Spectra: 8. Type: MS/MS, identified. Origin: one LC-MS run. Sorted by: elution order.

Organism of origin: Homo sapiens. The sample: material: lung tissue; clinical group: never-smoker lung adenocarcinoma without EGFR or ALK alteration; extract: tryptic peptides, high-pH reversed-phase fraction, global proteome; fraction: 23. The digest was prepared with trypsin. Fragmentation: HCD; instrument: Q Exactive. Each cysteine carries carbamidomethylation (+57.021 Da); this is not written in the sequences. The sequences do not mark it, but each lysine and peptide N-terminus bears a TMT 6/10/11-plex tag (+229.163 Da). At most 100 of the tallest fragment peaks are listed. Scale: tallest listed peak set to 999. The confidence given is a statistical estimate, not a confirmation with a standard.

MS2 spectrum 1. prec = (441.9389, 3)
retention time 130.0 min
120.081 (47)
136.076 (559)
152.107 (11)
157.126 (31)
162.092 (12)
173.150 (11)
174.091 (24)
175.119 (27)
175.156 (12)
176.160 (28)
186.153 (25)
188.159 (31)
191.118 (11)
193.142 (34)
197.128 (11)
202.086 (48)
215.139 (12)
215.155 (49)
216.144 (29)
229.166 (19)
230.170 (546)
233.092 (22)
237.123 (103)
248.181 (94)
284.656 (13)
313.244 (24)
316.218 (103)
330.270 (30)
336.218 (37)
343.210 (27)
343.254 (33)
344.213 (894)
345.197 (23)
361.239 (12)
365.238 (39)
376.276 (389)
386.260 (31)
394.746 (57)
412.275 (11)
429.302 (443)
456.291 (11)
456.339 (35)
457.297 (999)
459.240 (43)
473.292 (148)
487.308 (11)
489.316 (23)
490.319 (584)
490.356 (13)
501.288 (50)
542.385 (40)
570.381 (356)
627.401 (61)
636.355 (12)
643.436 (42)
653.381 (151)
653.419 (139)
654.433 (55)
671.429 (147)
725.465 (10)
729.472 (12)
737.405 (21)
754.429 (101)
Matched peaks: Imm-Y at 136.076, int LT-H2O at 197.128, int LT at 215.139, intact tag at 230.170, a1+ at 316.218, b1+ at 344.213, y1+ at 376.276, a2+ at 429.302, b2+ at 457.297, y2-NH3+ at 473.292, y2+ at 490.319, a3+ at 542.385, b3+ at 570.381, y3-NH3+ at 636.355, a4+ at 643.436, y3+ at 653.381, b4-H2O+ at 653.419, b4+ at 671.429, y4-NH3+ at 737.405, y4+ at 754.429
Putative peptide: NILTYNK
Reliability: 99%
Molecular formula: C55[13C]8H104N12[15N]2O16
Precursor error: -1.1 ppm
Protein: Axin interactor, dorsalization-associated protein (AIDA, Q96BJ3)
Precursor neutral mass: 1322.795 Da
Order not shown by the fragments: none

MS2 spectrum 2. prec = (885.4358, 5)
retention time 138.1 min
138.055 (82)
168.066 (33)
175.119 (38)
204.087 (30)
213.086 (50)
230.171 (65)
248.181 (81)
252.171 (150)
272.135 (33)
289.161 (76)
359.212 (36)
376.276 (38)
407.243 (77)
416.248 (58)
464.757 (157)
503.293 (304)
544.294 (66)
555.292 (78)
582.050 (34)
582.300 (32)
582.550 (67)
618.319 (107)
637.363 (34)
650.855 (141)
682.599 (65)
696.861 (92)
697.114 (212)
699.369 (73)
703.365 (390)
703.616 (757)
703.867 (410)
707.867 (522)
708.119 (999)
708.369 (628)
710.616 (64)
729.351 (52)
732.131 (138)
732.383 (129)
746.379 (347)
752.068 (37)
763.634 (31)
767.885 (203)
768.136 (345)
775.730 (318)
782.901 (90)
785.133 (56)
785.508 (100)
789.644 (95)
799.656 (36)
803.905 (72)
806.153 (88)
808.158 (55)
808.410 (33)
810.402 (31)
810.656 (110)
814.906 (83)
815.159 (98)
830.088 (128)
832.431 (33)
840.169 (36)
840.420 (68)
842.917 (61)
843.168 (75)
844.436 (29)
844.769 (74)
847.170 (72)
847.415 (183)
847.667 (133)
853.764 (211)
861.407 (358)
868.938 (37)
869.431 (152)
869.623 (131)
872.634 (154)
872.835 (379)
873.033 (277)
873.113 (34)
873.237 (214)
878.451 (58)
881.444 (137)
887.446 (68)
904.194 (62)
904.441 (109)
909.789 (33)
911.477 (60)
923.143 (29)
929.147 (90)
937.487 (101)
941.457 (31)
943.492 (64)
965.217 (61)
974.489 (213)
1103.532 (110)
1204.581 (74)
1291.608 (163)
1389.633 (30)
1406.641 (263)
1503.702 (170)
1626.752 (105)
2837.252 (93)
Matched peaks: y1+ at 175.119, intact tag at 230.171, y2-NH3+ at 272.135, y2+ at 289.161, b1+ at 359.212, b5++ at 407.243, b6++ at 464.757, y4+ at 503.293, b3+ at 544.294, b13+++ at 555.292, y5+ at 618.319, b10++ at 650.855, b16+++ at 699.369, y6-NH3+ at 729.351, y6+ at 746.379, b18+++ at 775.730, b19+++ at 830.088, b13++ at 832.431, b20+++ at 853.764, y7+ at 861.407, precursor-CH4SO^5 at 872.634, precursor-CH4SO^5 13C at 872.835, precursor-CH4SO^5 13C2 at 873.033, precursor-CH4SO^5 13C3 at 873.237, b21+++ at 887.446, b6-NH3+ at 911.477, y8+ at 974.489, y9+ at 1103.532, y10+ at 1204.581, y11+ at 1291.608, y12+ at 1406.641, y13+ at 1503.702
Putative peptide: EQGLRDIASTPHELYRNDYATM[+15.9949]LPDSTEIDQDTINR
Reliability: 99%
Molecular formula: C184[13C]4H297N52[15N]O68S
Precursor error: +4.3 ppm
Protein: Collagen alpha-2(VI) chain (COL6A2, P12110)
Precursor neutral mass: 4422.143 Da
Order not shown by the fragments: Q2-G3, L4-R5, I7-T10, P11-E13, L14-R16, N17-D18, M22-L23, T33-I34

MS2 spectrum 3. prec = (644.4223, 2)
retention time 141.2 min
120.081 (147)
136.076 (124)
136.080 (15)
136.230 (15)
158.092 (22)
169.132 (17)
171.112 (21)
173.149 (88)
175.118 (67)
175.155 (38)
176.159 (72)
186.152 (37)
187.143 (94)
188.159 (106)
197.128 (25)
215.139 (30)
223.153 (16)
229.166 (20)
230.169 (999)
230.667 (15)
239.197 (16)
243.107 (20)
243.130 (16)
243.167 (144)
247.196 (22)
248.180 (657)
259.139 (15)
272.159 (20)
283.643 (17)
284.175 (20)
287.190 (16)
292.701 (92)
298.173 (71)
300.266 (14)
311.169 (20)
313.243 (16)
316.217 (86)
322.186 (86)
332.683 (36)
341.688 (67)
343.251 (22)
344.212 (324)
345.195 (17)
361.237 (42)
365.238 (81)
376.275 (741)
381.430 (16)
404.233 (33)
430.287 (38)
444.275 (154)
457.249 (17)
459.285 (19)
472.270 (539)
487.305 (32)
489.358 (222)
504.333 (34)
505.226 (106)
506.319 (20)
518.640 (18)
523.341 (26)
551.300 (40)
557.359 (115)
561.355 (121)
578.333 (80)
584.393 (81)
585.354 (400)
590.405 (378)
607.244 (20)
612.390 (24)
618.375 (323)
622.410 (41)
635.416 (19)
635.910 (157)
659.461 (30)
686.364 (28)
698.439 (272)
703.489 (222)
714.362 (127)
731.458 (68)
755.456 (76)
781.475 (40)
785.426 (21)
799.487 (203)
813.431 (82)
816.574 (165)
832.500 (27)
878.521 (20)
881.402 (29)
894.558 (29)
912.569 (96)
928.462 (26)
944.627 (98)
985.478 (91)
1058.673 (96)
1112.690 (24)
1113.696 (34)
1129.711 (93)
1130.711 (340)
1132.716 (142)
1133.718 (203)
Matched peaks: int LT-CO at 187.143, int LT-H2O at 197.128, int LT at 215.139, intact tag at 230.169, a1+ at 316.217, b1+ at 344.212, y1+ at 376.275, a2+ at 444.275, b2+ at 472.270, y2+ at 489.358, a3+ at 557.359, b3+ at 585.354, y3+ at 590.405, precursor-H2O++ at 635.416, precursor-NH3++ at 635.910, b4+ at 698.439, y4+ at 703.489, b5-H2O+ at 781.475, b5+ at 799.487, y5+ at 816.574, b6-H2O+ at 894.558, b6+ at 912.569, y6+ at 944.627
Putative peptide: NQLLTLK
Reliability: 99%
Molecular formula: C53[13C]8H108N12[15N]2O15
Precursor error: -2.1 ppm
Protein: Tubulin-specific chaperone E (TBCE, Q15813)
Precursor neutral mass: 1286.830 Da
Order not shown by the fragments: none

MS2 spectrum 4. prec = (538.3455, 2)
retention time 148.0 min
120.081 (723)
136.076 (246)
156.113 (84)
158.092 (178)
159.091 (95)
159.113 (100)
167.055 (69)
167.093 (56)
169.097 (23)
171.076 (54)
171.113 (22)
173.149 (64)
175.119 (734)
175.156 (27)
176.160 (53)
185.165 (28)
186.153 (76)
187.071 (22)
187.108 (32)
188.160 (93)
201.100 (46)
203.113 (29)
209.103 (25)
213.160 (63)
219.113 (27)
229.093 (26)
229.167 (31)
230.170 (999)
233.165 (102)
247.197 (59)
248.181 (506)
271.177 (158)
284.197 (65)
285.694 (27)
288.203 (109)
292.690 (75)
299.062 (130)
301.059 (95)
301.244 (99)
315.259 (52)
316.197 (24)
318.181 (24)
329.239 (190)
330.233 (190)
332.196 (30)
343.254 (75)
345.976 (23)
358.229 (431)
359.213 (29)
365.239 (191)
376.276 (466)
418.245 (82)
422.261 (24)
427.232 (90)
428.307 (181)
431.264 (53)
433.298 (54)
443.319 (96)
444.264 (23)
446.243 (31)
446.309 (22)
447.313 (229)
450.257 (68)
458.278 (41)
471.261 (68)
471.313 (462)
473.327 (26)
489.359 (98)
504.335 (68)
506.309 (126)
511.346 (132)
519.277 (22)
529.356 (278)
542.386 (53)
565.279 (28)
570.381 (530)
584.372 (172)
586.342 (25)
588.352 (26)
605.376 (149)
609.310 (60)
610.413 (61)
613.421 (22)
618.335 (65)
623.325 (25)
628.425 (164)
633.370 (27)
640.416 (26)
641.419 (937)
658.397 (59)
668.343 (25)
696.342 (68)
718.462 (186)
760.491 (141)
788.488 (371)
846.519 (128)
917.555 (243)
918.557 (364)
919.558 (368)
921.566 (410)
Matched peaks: Imm-F at 120.081, y1-NH3+ at 158.092, y1+ at 175.119, intact tag at 230.170, y2-NH3+ at 271.177, int LVA at 284.197, y2+ at 288.203, int VAF at 318.181, a1+ at 330.233, int AFI at 332.196, b1+ at 358.229, y3-NH3+ at 418.245, int LVAF at 431.264, a2+ at 443.319, b2+ at 471.313, y4+ at 506.309, a3+ at 542.386, b3+ at 570.381, y5-NH3+ at 588.352, y5+ at 605.376, a4+ at 613.421, b4+ at 641.419, y6+ at 718.462, a5+ at 760.491, b5+ at 788.488
Putative peptide: QLVAFIR
Reliability: 99%
Molecular formula: C48[13C]4H87N12[15N]O11
Precursor error: +1.1 ppm
Protein: DnaJ homolog subfamily C member 21 (DNAJC21, Q5F1R6)
Precursor neutral mass: 1074.676 Da
Order not shown by the fragments: none

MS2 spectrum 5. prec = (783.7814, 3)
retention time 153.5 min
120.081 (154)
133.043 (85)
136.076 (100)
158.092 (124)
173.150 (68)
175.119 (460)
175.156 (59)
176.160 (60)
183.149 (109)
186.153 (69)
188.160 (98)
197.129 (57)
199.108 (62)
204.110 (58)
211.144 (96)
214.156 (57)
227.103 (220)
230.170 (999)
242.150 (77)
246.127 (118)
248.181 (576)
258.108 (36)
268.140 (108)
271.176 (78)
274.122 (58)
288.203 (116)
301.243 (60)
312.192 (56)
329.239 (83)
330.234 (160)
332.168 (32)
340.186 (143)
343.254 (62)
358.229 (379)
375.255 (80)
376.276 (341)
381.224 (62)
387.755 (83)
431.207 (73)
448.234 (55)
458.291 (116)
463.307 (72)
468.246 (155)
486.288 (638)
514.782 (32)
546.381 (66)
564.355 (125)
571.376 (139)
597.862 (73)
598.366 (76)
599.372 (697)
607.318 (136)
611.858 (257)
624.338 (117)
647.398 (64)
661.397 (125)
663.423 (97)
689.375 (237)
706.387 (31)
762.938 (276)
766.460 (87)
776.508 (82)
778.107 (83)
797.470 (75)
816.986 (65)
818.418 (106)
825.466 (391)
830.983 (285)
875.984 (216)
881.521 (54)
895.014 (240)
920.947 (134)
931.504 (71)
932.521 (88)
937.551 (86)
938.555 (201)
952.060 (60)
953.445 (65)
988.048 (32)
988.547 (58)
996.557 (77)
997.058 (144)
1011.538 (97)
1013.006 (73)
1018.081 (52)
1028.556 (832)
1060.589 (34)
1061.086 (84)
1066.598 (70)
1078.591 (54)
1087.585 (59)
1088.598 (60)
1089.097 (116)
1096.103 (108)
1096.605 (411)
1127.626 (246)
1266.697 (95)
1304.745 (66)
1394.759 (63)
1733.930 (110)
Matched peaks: Imm-C(cam) at 133.043, y1-NH3+ at 158.092, y1+ at 175.119, int LP-CO at 183.149, int VP at 197.129, int PE-CO at 199.108, int LP at 211.144, int QL-CO at 214.156, int PE at 227.103, intact tag at 230.170, int QL at 242.150, int LC-CO at 246.127, int EQ at 258.108, y2-NH3+ at 271.176, int LC at 274.122, y2+ at 288.203, a1+ at 330.234, int LPE at 340.186, b1+ at 358.229, y3-NH3+ at 431.207, y3+ at 448.234, a2+ at 458.291, int QLPE at 468.246, b2+ at 486.288, y8++ at 514.782, a3+ at 571.376, b3+ at 599.372, b8++ at 611.858, b9++ at 661.397, y5+ at 689.375, y12++ at 762.938, b11++ at 766.460, precursor-NH3+++ at 778.107, a5+ at 797.470, y6+ at 818.418, b5+ at 825.466, b12++ at 830.983, y14++ at 875.984, b13++ at 895.014, y7+ at 931.504, y15++ at 932.521, b6+ at 938.555, y16-NH3++ at 988.048, y16-NH3++ 13C at 988.547, y16++ at 996.557, y16++ 13C at 997.058, y8-NH3+ at 1011.538, y8+ at 1028.556, y9+ at 1127.626, y10-NH3+ at 1266.697, b9-NH3+ at 1304.745, y11-NH3+ at 1394.759, y14-NH3+ at 1733.930
Putative peptide: QQLPEIQRVPLEQLCLR
Reliability: 99%
Molecular formula: C100[13C]4H178N29[15N]O29S
Precursor error: +1.0 ppm
Protein: Putative ATP-dependent RNA helicase DHX57 (DHX57, Q6P158)
Precursor neutral mass: 2348.322 Da
Order not shown by the fragments: P4-E5, Q7-R8

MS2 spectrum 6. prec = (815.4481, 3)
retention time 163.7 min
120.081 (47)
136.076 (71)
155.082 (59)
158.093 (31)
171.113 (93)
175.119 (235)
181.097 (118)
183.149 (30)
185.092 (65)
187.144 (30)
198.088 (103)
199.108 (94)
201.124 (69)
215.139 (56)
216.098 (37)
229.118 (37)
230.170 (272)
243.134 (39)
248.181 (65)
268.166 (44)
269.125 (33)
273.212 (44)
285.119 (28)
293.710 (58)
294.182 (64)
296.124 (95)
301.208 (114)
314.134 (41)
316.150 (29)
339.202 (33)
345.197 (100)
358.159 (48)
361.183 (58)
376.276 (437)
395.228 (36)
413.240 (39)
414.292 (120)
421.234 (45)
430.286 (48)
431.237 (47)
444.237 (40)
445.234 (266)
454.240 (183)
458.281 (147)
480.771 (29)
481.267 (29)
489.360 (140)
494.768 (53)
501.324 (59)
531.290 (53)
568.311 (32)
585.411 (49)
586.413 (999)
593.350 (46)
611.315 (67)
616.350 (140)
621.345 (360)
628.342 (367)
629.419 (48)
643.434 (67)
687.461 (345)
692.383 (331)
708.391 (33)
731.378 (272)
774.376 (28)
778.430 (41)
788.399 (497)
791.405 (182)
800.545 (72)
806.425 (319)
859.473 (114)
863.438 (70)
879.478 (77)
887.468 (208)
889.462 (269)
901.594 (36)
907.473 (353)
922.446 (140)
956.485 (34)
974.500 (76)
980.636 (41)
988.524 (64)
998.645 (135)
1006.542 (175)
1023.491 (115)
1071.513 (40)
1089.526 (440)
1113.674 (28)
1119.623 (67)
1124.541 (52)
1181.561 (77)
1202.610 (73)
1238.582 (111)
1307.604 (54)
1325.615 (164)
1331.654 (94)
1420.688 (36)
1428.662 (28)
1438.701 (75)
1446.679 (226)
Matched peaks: int PT-CO at 171.113, int PT-H2O at 181.097, int TL-CO at 187.144, int PT at 199.108, int LS at 201.124, int TL at 215.139, int DL at 229.118, intact tag at 230.170, int LE at 243.134, a1+ at 273.212, y3++ at 293.710, int DPT-H2O at 296.124, b1+ at 301.208, int DPT at 314.134, int LSD at 316.150, int DLE at 358.159, y1+ at 376.276, int PTLT at 413.240, b2+ at 414.292, y2+ at 489.360, b3+ at 501.324, y3+ at 586.413, b4+ at 616.350, y4+ at 687.461, b5+ at 731.378, b6+ at 788.399, y5+ at 800.545, a7+ at 859.473, b7+ at 887.468, y6+ at 901.594, b8-H2O+ at 956.485, b8+ at 974.500, y7-H2O+ at 980.636, y7+ at 998.645, b9-H2O+ at 1071.513, b9+ at 1089.526, y8+ at 1113.674, b10+ at 1202.610, b11+ at 1331.654, b12-H2O+ at 1428.662, b12+ at 1446.679
Putative peptide: ALSDDGVSDLEDPTLTPLK
Reliability: 90%
Molecular formula: C101[13C]8H180N22[15N]2O38
Precursor error: +5.1 ppm
Protein: Gasdermin-E (GSDME, O60443)
Precursor neutral mass: 2443.322 Da
Order not shown by the fragments: none
Probably co-isolated: DLYANTVLSGGTTMYPGIADR, 3+, precursor 815.41. Ions: y1+ at 175.119, y3+ at 361.183, b2+ at 458.281, y5+ at 531.290, b3+ at 621.345, y6+ at 628.342, b4+ at 692.383, y7+ at 791.405, b5+ at 806.425, b6+ at 907.473, y8+ at 922.446, b7+ at 1006.542, y9+ at 1023.491, b8+ at 1119.623, y10+ at 1124.541, y11+ at 1181.561, y12+ at 1238.582, y13+ at 1325.615, y14+ at 1438.701

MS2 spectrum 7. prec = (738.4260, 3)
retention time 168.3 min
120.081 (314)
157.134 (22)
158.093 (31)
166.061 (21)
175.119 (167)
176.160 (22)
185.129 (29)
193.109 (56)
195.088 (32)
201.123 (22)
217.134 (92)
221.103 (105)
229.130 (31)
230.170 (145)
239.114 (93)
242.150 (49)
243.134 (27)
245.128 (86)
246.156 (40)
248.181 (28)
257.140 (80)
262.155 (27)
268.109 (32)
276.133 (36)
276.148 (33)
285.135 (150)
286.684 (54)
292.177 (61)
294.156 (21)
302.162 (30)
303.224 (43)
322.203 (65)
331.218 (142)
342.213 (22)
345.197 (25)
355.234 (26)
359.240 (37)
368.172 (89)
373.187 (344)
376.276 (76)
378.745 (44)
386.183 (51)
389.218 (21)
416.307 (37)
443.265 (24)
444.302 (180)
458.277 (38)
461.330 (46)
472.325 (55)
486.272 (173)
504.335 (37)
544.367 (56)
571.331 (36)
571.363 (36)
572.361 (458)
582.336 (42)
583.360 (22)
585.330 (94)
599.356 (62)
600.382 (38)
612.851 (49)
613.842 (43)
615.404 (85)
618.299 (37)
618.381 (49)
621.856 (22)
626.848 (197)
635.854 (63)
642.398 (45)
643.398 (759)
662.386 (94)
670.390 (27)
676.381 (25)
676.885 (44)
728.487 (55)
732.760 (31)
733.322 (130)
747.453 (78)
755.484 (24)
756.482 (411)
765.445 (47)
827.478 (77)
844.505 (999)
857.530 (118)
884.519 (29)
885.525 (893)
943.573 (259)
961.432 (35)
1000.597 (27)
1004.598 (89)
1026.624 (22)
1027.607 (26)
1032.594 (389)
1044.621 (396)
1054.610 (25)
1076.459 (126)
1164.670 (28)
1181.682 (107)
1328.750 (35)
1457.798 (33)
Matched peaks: Imm-F at 120.081, int AL-CO at 157.134, y1-NH3+ at 158.093, y1+ at 175.119, int AL at 185.129, int TV at 201.123, int PF-CO at 217.134, int HT-H2O at 221.103, y2-NH3+ at 229.130, intact tag at 230.170, int HT at 239.114, int LQ at 242.150, int LE at 243.134, int PF at 245.128, y2+ at 246.156, int FH-CO at 257.140, int FQ at 276.133, int FH at 285.135, a1+ at 303.224, b1+ at 331.218, y3-NH3+ at 342.213, int QLL at 355.234, y3+ at 359.240, int FHT-H2O at 368.172, int PFQ at 373.187, int FHT at 386.183, int FQL at 389.218, a2+ at 416.307, b2+ at 444.302, y4+ at 472.325, int PFQL at 486.272, a3+ at 544.367, b3+ at 572.361, y10-H2O++ at 582.336, y5-NH3+ at 583.360, b8++ at 585.330, int PFQLL at 599.356, y5+ at 600.382, a4+ at 615.404, b9-H2O++ at 626.848, b9++ at 635.854, b4+ at 643.398, int PFQLLA at 670.390, b10-H2O++ at 676.381, a5+ at 728.487, y6+ at 747.453, b5+ at 756.482, y7-NH3+ at 827.478, y7+ at 844.505, a6+ at 857.530, b6+ at 885.525, y8+ at 943.573, a7+ at 1004.598, b7+ at 1032.594, y9+ at 1044.621, y10+ at 1181.682, y11+ at 1328.750, y12+ at 1457.798
Putative peptide: TLQALEFHTVPFQLLAR
Reliability: 99%
Molecular formula: C101[13C]4H166N25[15N]O26
Precursor error: -0.4 ppm
Protein: Galectin-3-binding protein (LGALS3BP, Q08380)
Precursor neutral mass: 2212.256 Da
Order not shown by the fragments: none

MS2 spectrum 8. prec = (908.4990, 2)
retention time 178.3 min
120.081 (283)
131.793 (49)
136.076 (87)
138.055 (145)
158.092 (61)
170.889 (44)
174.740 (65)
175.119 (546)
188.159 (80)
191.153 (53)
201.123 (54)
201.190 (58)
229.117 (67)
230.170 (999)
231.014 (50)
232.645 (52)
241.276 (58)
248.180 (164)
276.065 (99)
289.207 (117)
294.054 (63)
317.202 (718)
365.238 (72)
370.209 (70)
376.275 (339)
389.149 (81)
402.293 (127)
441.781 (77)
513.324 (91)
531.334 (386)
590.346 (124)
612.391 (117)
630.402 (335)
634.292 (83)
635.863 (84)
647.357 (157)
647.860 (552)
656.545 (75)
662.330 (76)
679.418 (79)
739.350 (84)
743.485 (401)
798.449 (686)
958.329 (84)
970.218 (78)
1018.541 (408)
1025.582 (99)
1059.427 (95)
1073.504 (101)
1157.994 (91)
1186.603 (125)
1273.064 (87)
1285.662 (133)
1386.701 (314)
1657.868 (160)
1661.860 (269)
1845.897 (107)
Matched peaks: Imm-F at 120.081, Imm-Y at 136.076, y1-NH3+ at 158.092, y1+ at 175.119, int TV at 201.123, intact tag at 230.170, int CD at 276.065, a1+ at 289.207, b1+ at 317.202, int ICD at 389.149, a2+ at 402.293, b3-H2O+ at 513.324, b3+ at 531.334, b4-H2O+ at 612.391, b4+ at 630.402, b5+ at 743.485, y6+ at 798.449, b7+ at 1018.541, y8+ at 1073.504, y10+ at 1285.662, y11+ at 1386.701
Putative peptide: SITVICDFYSLIR
Reliability: 99%
Molecular formula: C80[13C]4H135N18[15N]O23S
Precursor error: +1.7 ppm
Protein: Inactive hydroxysteroid dehydrogenase-like protein 1 (HSDL1, Q3SXM5)
Precursor neutral mass: 1814.983 Da
Order not shown by the fragments: C6-D7, F8-I12